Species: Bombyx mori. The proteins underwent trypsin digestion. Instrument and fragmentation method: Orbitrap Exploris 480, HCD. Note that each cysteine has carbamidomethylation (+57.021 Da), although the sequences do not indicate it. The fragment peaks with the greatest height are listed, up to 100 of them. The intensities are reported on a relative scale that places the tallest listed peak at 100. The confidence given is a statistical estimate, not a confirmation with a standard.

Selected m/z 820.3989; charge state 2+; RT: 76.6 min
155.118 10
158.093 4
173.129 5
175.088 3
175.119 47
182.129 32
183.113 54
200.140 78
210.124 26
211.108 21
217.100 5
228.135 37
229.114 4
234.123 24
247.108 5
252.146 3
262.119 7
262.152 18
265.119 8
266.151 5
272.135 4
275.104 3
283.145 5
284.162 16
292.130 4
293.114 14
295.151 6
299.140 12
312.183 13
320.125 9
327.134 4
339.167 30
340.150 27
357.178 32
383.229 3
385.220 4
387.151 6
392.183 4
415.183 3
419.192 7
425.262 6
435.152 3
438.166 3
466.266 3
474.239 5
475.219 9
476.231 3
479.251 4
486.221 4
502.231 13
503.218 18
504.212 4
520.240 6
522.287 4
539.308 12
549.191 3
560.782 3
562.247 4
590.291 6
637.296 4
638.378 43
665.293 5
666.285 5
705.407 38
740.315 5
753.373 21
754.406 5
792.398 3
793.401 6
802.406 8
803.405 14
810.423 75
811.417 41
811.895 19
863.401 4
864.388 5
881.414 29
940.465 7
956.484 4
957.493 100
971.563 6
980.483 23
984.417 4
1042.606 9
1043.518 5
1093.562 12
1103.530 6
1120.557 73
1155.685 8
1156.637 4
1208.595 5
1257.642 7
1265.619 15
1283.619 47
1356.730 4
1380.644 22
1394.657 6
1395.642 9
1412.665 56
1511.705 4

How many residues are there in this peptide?
A total of 13 residues.

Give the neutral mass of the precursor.
1638.783 Da, where the mass equals 2 times (m/z − 1.00728).

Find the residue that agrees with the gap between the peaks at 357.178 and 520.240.
The residue mass of tyrosine (Y) is 163.063, which matches the gap of 163.062.

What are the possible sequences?
QVEYYFGDVNLHR
Posterior probability: 0.99
Next best: none found

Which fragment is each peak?
ion	m/z
y1-NH3	158.09
y1	175.12
a2	200.14
b2-H2O	210.12
b2-NH3	211.11
b2	228.14
int. EY-CO	265.12
int. EY-H2O	275.10
int. EY	293.11
y2-NH3	295.15
int. YY-CO	299.14
int. FGD	320.13
int. YY	327.13
b3-H2O	339.17
b3-NH3	340.15
b3	357.18
int. VEY	392.18
int. FGDV	419.19
y3	425.26
y8++	479.25
b4-H2O	502.23
b4-NH3	503.22
b4	520.24
y4	539.31
y9++	560.78
y5	638.38
b5-H2O	665.29
b5-NH3	666.29
y7-NH3	793.40
y7	810.42
y8-NH3	940.47
y8	957.49
b8-H2O	984.42
y9-NH3	1103.53
y9	1120.56
y10-H2O	1265.62
y10	1283.62
y11-H2O	1394.66
y11-NH3	1395.64
y11	1412.67

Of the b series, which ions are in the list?
b2, b3 and b4.